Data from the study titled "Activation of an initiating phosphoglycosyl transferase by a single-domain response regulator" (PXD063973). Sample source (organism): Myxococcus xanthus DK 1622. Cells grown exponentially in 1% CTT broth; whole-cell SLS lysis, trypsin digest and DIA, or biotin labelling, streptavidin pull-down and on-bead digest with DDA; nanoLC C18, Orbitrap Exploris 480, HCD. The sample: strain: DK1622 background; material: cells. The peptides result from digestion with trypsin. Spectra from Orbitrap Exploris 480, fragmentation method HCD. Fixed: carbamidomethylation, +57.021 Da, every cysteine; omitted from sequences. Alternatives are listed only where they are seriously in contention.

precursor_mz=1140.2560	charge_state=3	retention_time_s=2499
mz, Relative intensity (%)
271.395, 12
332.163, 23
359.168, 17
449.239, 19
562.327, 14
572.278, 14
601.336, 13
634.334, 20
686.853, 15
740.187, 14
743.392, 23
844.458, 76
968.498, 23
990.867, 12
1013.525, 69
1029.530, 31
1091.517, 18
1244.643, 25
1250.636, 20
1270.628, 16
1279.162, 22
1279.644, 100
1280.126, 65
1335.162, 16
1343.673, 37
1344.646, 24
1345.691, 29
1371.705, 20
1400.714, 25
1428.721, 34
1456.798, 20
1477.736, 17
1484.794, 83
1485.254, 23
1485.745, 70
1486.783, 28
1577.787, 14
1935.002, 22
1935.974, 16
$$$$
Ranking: {"IDLSAREEVPFNIPFITMTSQGQPLNIEMK": "very likely, 90%"}
Mods: none
Calculated mass: 3417.7312 Da
Precursor mass error: +4.4 ppm
Measured neutral mass: 3417.746 Da
Stretches of unproven order: I1-V9, P10-N12, P14-I16, T17-M18, S20-Q21, G22-Q23, P24-L25, N26-K30
Assigned peaks:
b23-NH3 2+	1279.644
b13	1484.794
y7	844.458
b9	1013.525
y9	1029.530
y12	1345.691
y26-H2O 2+	1486.783
y11	1244.643
b23-H2O 2+	1279.162
y17	1935.002
y5	634.334
a13	1456.798
b12	1371.705
y14	1577.787